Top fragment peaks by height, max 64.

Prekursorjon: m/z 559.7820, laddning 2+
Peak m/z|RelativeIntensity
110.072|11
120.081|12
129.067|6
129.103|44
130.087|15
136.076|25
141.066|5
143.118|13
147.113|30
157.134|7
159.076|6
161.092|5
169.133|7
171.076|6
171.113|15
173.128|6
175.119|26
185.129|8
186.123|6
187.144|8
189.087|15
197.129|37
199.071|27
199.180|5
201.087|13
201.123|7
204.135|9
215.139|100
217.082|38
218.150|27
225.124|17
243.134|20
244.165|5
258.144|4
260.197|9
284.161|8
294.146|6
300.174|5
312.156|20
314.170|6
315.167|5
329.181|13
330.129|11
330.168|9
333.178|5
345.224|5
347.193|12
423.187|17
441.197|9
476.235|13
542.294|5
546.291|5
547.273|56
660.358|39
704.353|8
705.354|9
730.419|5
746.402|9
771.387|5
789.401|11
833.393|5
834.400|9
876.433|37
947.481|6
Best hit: ELSEIAEQ[+0.9840]AK - 99%
Chemical formula: C47H79N11O20; Theoretical neutral mass: 1117.5503 Da; Precursor error: -0.7 ppm; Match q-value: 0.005; Stretches of unproven order: E1-L2
Peak assignments: 215.139 [a2]; 547.273 [y5]; 129.103 [y1-H2O]; 660.358 [y6]; 217.082 [int. SE]; 876.433 [y8]; 147.113 [y1]; 218.150 [y2]; 199.071 [int. SE-H2O]; 312.156 [b3-H2O]; 243.134 [b2]; 225.124 [b2-H2O]; 130.087 [y1-NH3]; 189.087 [int. SE-CO]; 329.181 [y3-H2O]; 476.235 [y4]; 201.087 [int. AE]; 347.193 [y3]; 789.401 [y7]; 330.129 [int. AEQ[+0.9840]]; 330.168 [b3]; 441.197 [b4-H2O]; 185.129 [int. IA]; 201.123 [y2-NH3]; 157.134 [int. IA-CO]; 314.170 [int. EIA]; 771.387 [y7-H2O]

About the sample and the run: Peptides were generated by digestion with trypsin. Instrument for these spectra: Q Exactive.